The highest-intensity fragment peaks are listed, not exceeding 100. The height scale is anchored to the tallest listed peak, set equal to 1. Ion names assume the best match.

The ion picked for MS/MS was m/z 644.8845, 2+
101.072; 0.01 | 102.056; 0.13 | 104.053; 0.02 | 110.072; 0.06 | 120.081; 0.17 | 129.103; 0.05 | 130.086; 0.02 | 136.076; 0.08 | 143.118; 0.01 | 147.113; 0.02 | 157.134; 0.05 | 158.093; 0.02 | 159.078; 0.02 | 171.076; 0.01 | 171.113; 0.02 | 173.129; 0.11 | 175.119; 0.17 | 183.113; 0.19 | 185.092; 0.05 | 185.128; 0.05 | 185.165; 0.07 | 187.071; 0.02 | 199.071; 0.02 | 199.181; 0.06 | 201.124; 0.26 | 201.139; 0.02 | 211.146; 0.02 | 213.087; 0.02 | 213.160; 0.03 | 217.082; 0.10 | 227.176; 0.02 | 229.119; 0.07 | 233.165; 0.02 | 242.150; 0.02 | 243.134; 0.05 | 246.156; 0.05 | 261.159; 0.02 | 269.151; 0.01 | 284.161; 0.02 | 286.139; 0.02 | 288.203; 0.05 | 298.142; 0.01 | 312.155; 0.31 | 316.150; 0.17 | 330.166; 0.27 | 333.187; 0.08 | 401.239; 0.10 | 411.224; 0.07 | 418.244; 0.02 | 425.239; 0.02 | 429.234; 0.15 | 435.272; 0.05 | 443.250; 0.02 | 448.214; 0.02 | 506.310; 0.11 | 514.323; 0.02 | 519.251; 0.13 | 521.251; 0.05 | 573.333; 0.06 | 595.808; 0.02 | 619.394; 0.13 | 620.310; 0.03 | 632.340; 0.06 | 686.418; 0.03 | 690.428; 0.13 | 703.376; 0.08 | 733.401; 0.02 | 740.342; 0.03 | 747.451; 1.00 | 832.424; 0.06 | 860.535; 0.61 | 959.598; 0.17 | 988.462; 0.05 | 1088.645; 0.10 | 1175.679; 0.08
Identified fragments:
mz,ion
102.056,E immonium
120.081,F immonium
143.118,int LG-CO
157.134,int AL-CO
158.093,y1-NH3
171.113,int LG
173.129,a2
175.119,y1
183.113,b2-H2O
185.128,int AL
185.165,int VL-CO
199.071,int SE-H2O
201.124,b2
213.160,int VL
217.082,int SE
229.119,int EV
233.165,int FL-CO
242.150,int LGA
261.159,int FL
288.203,y2
298.142,int SEV-H2O
312.155,b3-H2O
316.150,int SEV
330.166,b3
401.239,a4
411.224,b4-H2O
418.244,y3-NH3
429.234,b4
435.272,y3
506.310,y4
619.394,y5
690.428,y6
747.451,y7
860.535,y8
959.598,y9
1088.645,y10
1175.679,y11
Candidates, best first: {"LSEVLGALAFLR": "fair", "LSEVIGALAFLR": "speculative"}
The sequence fits with Ile and with Leu.
Observed mass: 1287.754 Da

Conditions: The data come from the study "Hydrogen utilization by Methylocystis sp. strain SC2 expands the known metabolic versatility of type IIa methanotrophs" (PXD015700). The sample originates from Methylocystis hydrogenophila. Sample details: strain: SC2; material: cells. Proteins were proteolysed with trypsin. MS used: Q Exactive.